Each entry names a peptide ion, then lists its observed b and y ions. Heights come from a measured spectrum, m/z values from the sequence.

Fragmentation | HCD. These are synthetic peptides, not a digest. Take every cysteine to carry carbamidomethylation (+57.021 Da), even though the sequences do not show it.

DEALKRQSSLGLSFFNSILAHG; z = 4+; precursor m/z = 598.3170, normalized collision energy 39
[
(213.098 | 100) <y2>;
(245.077 | 40) <b2>;
(284.135 | 40) <y3>;
(299.171 | 2) <y6^2>;
(316.114 | 42) <b3>;
(397.219 | 45) <y4>;
(429.198 | 5) <b4>;
(462.584 | 2) <b13^3>;
(508.262 | 3) <b9^2>;
(510.303 | 16) <y5>;
(564.804 | 3) <b10^2>;
(593.315 | 11) <b11^2>;
(597.336 | 21) <y6>;
(649.857 | 8) <b12^2>;
(693.373 | 22) <b13^2>;
(711.378 | 16) <y7>;
(713.394 | 3) <b6>;
(766.907 | 5) <b14^2>;
(840.441 | 3) <b15^2>;
(858.447 | 3) <y8>;
(928.485 | 3) <b8>;
(997.521 | 3) <b18^2>;
(1185.622 | 5) <b11>
]

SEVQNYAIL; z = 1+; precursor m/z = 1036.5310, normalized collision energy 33
[
(217.082 | 100) <b2>;
(245.186 | 6) <y2>;
(316.150 | 53) <b3>;
(444.209 | 27) <b4>;
(558.252 | 31) <b5>;
(721.315 | 52) <b6>;
(792.352 | 18) <b7>;
(905.436 | 3) <b8>
]

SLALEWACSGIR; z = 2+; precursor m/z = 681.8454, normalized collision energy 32
[
(175.119 | 11) <y1>;
(201.123 | 72) <b2>;
(272.160 | 83) <b3>;
(288.203 | 2) <y2>;
(332.166 | 1) <y6^2>;
(345.224 | 7) <y3>;
(385.245 | 8) <b4>;
(425.205 | 2) <y7^2>;
(432.257 | 13) <y4>;
(489.727 | 1) <y8^2>;
(514.287 | 4) <b5>;
(546.269 | 1) <y9^2>;
(592.287 | 31) <y5>;
(663.324 | 61) <y6>;
(700.366 | 2) <b6>;
(771.404 | 1) <b7>;
(849.404 | 100) <y7>;
(978.446 | 77) <y8>;
(1091.530 | 31) <y9>;
(1162.567 | 30) <y10>
]

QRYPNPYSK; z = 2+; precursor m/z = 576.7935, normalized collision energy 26
[
(147.113 | 39) <y1>;
(234.145 | 48) <y2>;
(285.167 | 16) <b2>;
(378.693 | 25) <b6^2>;
(460.225 | 14) <b7^2>;
(494.261 | 30) <y4>;
(659.326 | 100) <b5>;
(919.442 | 66) <b7>;
(1006.474 | 42) <b8>
]

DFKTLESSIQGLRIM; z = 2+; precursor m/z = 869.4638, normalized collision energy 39
[
(150.058 | 2) <y1>;
(263.103 | 9) <b2>;
(263.142 | 3) <y2>;
(391.198 | 14) <b3>;
(411.206 | 1) <b7^2>;
(419.243 | 18) <y3>;
(492.245 | 48) <b4>;
(532.328 | 6) <y4>;
(589.349 | 36) <y5>;
(605.329 | 9) <b5>;
(717.408 | 28) <y6>;
(734.372 | 5) <b6>;
(738.396 | 8) <b13^2>;
(738.416 | 8) <y13^2>;
(821.404 | 1) <b7>;
(830.492 | 19) <y7>;
(917.524 | 33) <y8>;
(1004.556 | 100) <y9>;
(1133.598 | 86) <y10>;
(1246.682 | 76) <y11>;
(1347.730 | 75) <y12>;
(1475.825 | 3) <y13>
]

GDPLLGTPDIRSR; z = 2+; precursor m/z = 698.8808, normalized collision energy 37
[
(175.119 | 46) <y1>;
(262.151 | 12) <y2>;
(270.108 | 21) <b3>;
(372.212 | 10) <y6^2>;
(383.193 | 12) <b4>;
(451.246 | 7) <y8^2>;
(496.277 | 7) <b5>;
(507.788 | 6) <y9^2>;
(531.336 | 31) <y4>;
(564.330 | 12) <y10^2>;
(612.857 | 100) <y11^2>;
(743.416 | 19) <y6>;
(901.485 | 22) <y8>;
(1014.569 | 11) <y9>
]

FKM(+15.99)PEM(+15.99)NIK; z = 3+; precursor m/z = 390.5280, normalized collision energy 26
[
(147.113 | 24) <y1>;
(212.107 | 4) <b3^2>;
(260.197 | 10) <y2>;
(261.141 | 1) <y4^2>;
(276.171 | 27) <b2>;
(325.154 | 11) <b5^2>;
(325.663 | 3) <y5^2>;
(374.189 | 18) <y6^2>;
(374.240 | 13) <y3>;
(398.672 | 4) <b6^2>;
(423.206 | 15) <b3>;
(447.707 | 9) <y7^2>;
(455.694 | 3) <b7^2>;
(511.754 | 100) <y8^2>;
(520.259 | 2) <b4>;
(521.275 | 45) <y4>;
(649.301 | 4) <b5>;
(650.318 | 8) <y5>;
(747.371 | 46) <y6>;
(796.337 | 1) <b6>;
(894.406 | 6) <y7>;
(910.380 | 3) <b7>
]